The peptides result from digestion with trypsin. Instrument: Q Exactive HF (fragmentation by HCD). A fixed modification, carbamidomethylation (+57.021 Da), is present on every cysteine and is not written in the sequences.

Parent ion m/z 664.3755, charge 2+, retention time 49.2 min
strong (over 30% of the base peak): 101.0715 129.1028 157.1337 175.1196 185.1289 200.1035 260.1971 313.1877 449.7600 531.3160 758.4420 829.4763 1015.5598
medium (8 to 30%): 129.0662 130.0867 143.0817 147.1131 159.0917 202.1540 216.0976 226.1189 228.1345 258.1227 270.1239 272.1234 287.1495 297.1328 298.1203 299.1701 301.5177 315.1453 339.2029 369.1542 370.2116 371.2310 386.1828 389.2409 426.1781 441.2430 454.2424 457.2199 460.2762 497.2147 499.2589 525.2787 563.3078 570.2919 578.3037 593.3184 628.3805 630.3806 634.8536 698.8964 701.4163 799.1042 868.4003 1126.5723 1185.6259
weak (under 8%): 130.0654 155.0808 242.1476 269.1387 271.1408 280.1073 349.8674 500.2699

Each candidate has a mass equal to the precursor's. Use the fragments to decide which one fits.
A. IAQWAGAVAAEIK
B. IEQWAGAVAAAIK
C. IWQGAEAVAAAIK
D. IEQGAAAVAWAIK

A, which is IAQWAGAVAAEIK.

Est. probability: 99%
Identified fragments: Imm-Q at 101.0715; internal AG at 129.0662; y1-H2O at 129.1028; y1-NH3 at 130.0867; internal AA at 143.0817; y1 at 147.1131; a2 at 157.1337; Imm-W at 159.0917; b2 at 185.1289; internal AQ at 200.1035; internal GAV at 228.1345; internal WA at 258.1227; y2 at 260.1971; internal AAE at 272.1234; internal QW-CO at 287.1495; internal AGAV at 299.1701; b3 at 313.1877; internal QW at 315.1453; y3-H2O at 371.2310; internal AQW at 386.1828; y3 at 389.2409; internal AQWA at 457.2199; y4 at 460.2762; y5 at 531.3160; y11-H2O++ at 563.3078; y6 at 630.3806; y7 at 701.4163; y8 at 758.4420; y9 at 829.4763; y10 at 1015.5598